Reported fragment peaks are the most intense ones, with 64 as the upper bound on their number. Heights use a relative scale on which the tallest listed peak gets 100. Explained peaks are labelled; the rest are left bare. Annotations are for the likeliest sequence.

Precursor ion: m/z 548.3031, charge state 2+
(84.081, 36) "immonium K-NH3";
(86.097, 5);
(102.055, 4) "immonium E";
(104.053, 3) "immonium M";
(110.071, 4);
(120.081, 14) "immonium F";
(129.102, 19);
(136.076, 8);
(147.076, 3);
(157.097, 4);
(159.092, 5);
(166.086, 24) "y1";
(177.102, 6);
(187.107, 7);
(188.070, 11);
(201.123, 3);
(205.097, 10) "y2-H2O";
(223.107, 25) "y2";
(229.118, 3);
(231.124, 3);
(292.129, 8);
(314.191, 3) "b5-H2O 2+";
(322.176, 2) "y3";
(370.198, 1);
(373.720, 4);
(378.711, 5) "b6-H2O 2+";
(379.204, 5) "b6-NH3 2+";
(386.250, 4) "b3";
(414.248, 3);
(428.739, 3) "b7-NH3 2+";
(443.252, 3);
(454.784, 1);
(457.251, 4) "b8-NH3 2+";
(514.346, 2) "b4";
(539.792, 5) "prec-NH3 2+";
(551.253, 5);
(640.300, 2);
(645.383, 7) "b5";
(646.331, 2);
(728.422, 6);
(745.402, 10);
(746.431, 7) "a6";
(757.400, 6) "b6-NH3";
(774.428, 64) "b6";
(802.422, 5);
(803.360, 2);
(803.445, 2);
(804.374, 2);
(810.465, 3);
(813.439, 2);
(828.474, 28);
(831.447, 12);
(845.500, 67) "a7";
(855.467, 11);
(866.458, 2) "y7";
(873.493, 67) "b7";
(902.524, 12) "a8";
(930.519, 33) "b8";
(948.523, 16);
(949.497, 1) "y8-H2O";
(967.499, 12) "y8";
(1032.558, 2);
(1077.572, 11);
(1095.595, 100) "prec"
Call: KTRKMEVGF
Probability correct: 0.99
Mods: none; Matched intensity: 71%; Backbone bonds with an ion: 8 of 8; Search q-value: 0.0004; Protein match: Trinucleotide repeat-containing gene 18 protein (TNRC18, O15417); Protein positions: 1701-1709; Organism: Homo sapiens; Residues whose order the peaks leave open: none

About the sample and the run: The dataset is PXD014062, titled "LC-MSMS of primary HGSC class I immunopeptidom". Taxonomy: Homo sapiens. Recorded for this sample: material: ovarian tumor tissue; clinical group: high-grade serous ovarian carcinoma; extract: MHC class I immunoprecipitated peptides (W6/32). No enzymatic digestion preceded the measurement of these peptides. The instrument was Q Exactive HF.